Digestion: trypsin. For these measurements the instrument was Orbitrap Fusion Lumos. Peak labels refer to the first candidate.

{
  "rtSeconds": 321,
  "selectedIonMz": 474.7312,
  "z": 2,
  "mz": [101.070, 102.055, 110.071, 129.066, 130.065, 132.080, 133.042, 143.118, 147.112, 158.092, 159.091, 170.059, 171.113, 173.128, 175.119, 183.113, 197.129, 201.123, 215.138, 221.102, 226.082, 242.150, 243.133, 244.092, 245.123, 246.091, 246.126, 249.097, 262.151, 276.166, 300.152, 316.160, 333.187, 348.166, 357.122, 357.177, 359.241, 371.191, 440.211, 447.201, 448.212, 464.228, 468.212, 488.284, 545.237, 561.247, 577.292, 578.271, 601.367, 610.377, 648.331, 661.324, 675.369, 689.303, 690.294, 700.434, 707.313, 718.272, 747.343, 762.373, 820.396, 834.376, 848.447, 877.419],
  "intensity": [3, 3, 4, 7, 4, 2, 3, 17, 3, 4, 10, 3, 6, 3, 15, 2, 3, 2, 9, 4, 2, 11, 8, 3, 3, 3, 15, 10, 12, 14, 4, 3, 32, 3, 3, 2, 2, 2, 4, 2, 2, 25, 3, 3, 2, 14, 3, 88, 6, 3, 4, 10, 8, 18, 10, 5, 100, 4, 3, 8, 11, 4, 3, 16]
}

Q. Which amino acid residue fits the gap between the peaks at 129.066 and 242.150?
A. The difference is 113.084, which corresponds to leucine or isoleucine (L/I), residue mass 113.084.

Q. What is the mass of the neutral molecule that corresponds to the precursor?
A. Using (m/z − 1.00728) × 2, the mass is 947.448 Da.

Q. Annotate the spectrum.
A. 101.07 [a2]; 102.06 [immonium E]; 129.07 [b2]; 143.12 [GL-CO internal]; 158.09 [y1-NH3]; 171.11 [GL internal]; 175.12 [y1]; 215.14 [LE-CO internal]; 226.08 [EN-H2O internal]; 242.15 [b3]; 243.13 [LE internal]; 244.09 [EN internal]; 245.12 [y2-NH3]; 246.09 [NM internal]; 262.15 [y2]; 316.16 [y3-NH3]; 333.19 [y3]; 357.18 [LEN internal]; 371.19 [b4]; 447.20 [y4-NH3]; 464.23 [y4]; 468.21 [b5-NH3]; 561.25 [y5-NH3]; 578.27 [y5]; 689.30 [y6-H2O]; 707.31 [y6]; 820.40 [y7]; 877.42 [y8]

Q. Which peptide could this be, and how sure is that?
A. AGLENMASR (prob. 0.99)

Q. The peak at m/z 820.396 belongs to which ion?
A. Ion: y7. m/z: 820.396. Corresponds to the last 7 residues (LENMASR), charge 1+.